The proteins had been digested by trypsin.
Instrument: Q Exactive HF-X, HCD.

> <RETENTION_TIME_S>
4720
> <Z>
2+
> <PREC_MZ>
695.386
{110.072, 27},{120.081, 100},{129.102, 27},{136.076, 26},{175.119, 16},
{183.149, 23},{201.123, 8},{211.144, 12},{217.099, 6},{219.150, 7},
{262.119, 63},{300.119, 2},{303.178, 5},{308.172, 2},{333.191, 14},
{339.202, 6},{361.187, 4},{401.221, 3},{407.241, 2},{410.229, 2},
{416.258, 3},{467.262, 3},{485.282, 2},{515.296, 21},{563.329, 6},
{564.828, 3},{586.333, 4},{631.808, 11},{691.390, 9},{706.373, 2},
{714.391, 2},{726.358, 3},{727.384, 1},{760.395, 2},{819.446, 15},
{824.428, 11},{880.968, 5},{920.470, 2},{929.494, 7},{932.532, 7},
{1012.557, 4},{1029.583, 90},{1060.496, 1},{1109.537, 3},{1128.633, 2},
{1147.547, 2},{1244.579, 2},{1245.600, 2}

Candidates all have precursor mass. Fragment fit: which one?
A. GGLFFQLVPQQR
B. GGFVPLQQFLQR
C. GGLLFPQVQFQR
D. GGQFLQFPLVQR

Answer: B

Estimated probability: 0.99
Ion assignments:
y1: 175.119
y2: 303.178
y3: 416.258
y4: 563.329
y5: 691.390
y6: 819.446
y6^2: 410.229
y7: 932.532
y8: 1029.583
y8^2: 515.296
y9^2: 564.828
b3: 262.119
b4: 361.187
y8-NH3: 1012.557
a4: 333.191
int(PL-CO): 183.149
int(PL): 211.144
int(PLQ): 339.202
int(PLQQ): 467.262
imm(F): 120.081